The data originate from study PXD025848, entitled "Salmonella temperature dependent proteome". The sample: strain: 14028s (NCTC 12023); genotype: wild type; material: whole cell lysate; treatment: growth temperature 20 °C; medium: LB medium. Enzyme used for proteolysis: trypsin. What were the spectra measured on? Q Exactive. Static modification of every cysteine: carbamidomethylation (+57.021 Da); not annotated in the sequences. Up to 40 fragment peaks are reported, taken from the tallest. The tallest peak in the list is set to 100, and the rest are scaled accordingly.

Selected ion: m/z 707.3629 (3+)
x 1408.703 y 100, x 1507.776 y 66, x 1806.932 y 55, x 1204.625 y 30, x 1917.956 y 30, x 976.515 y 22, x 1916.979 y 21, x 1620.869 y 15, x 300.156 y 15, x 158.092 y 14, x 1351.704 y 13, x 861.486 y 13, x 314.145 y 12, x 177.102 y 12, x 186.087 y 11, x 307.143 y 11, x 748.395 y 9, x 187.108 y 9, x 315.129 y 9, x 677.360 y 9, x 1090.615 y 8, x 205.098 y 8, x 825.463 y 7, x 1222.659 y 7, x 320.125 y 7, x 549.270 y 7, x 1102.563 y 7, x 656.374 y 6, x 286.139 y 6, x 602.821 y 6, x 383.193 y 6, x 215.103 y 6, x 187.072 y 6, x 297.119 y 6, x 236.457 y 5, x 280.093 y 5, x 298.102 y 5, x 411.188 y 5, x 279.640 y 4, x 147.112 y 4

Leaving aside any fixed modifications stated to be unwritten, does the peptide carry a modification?
No, nothing to report.

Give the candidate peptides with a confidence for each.
1) NAQGELVGFDIDLAKELCK (prob. 99%)

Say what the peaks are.
y1 at 147.112, a2 at 158.092, int(GF-CO) at 177.102, b2 at 186.087, int(GE) at 187.072, int(GF) at 205.098, b3-NH3 at 297.119, int(GEL) at 300.156, y2 at 307.143, b3 at 314.145, int(QGE) at 315.129, int(GFD) at 320.125, y4 at 549.270, y10²⁺ at 602.821, y5 at 677.360, y6 at 748.395, y7 at 861.486, y8 at 976.515, y10 at 1204.625, y11 at 1351.704, y12 at 1408.703, y13 at 1507.776, y14 at 1620.869, y16 at 1806.932, y17-H2O at 1916.979, y17-NH3 at 1917.956

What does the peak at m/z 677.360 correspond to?
The identity of the m/z 677.360 peak is y5: the last 5 residues (KELCK), charge 1+.